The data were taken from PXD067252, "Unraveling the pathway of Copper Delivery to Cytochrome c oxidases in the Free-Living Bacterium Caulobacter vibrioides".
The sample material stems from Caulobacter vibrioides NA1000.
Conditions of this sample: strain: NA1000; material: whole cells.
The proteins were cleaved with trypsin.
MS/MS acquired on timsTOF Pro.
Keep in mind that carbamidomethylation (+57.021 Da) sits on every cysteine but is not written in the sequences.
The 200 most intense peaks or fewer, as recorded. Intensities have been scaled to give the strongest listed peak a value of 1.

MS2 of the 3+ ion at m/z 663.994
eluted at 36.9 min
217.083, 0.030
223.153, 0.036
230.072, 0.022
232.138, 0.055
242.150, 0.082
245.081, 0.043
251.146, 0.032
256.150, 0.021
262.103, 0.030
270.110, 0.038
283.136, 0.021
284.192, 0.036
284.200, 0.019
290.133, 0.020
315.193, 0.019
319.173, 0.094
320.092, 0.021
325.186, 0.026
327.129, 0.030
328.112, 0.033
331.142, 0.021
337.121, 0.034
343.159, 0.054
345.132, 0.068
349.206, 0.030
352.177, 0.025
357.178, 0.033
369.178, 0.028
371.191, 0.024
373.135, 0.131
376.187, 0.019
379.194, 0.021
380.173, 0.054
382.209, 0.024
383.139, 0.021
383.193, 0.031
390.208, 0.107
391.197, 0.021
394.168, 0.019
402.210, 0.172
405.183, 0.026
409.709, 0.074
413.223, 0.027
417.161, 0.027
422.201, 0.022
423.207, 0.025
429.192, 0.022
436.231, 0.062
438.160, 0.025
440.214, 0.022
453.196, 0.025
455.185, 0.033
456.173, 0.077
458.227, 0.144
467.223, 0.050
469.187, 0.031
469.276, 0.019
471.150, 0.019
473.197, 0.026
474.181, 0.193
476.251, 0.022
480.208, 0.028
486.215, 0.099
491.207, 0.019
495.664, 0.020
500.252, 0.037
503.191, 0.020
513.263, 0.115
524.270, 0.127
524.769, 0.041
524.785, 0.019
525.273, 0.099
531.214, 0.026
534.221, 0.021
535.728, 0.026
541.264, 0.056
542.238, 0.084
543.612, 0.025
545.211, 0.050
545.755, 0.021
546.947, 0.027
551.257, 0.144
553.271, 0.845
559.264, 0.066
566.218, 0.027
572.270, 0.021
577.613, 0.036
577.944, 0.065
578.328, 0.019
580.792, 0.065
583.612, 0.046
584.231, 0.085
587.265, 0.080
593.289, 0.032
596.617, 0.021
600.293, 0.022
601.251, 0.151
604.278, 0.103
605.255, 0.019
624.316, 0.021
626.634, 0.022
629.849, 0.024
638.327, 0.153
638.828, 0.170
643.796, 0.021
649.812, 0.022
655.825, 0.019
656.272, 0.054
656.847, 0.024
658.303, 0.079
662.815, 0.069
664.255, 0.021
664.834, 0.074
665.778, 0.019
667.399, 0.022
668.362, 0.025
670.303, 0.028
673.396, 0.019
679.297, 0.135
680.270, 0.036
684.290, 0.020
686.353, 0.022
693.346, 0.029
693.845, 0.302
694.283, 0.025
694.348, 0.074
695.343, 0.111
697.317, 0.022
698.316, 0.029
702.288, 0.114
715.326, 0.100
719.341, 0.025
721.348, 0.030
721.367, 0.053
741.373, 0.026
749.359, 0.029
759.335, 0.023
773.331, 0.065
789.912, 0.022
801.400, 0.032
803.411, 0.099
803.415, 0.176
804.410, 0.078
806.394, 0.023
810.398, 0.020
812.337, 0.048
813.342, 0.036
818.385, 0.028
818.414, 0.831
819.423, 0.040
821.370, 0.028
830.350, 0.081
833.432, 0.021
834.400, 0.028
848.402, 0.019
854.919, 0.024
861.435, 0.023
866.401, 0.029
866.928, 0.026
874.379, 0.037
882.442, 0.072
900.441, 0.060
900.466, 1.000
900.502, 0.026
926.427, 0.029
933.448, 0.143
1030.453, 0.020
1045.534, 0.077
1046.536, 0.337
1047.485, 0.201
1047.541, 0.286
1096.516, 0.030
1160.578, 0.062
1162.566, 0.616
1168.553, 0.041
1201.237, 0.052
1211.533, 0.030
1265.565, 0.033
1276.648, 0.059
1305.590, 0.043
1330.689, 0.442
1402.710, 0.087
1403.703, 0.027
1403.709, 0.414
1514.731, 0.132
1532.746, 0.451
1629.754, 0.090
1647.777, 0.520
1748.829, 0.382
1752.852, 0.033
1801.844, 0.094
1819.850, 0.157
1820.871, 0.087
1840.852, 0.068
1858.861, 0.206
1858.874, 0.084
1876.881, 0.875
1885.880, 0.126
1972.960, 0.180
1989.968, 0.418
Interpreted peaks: 217.083 -> int(TD); 232.138 -> y2; 242.150 -> b3; 319.173 -> y3; 325.186 -> b4-H2O; 357.178 -> int(QLD); 371.191 -> int(EQL); 373.135 -> int(DEQ); 376.187 -> int(LDF); 390.208 -> y4; 402.210 -> y7 2+; 417.161 -> int(ATDE); 440.214 -> b5-H2O; 458.227 -> b5; 474.181 -> int(TDEQ); 486.215 -> int(DEQL); 524.270 -> y9 2+; 524.769 -> y9 2+ isotope; 553.271 -> y5; 583.612 -> y15 3+; 587.265 -> b6; 638.327 -> y11 2+; 638.828 -> y11 2+ isotope; 693.346 -> y12-H2O 2+; 693.845 -> y12-NH3 2+; 694.348 -> y12-NH3 2+ isotope; 697.317 -> b7-H2O; 715.326 -> b7; 803.415 -> y7; 810.398 -> b8-H2O; 866.401 -> y15-NH3 2+; 900.466 -> y8; 1162.566 -> y10; 1403.709 -> y12; 1514.731 -> y13-H2O; 1532.746 -> y13; 1629.754 -> y14-H2O; 1647.777 -> y14; 1748.829 -> y15; 1801.844 -> y16-H2O; 1819.850 -> y16; 1858.874 -> y17-H2O; 1876.881 -> y17; 1989.968 -> prec
Proposed peptide: IGATDEQLDFPHIYASGR, probability 99%
Formula: C88H132N24O29; Calculated mass: 1988.9592 Da; Explained intensity: 50%; Cleavages seen: 15 of 17; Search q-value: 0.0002; From protein: Large ribosomal subunit assembly factor BipA (bipA, A0A0H3C6J8); Protein's organism: Caulobacter vibrioides; Observed mass: 1988.960 Da; Residues the ladder does not order: H12-I13, G17-R18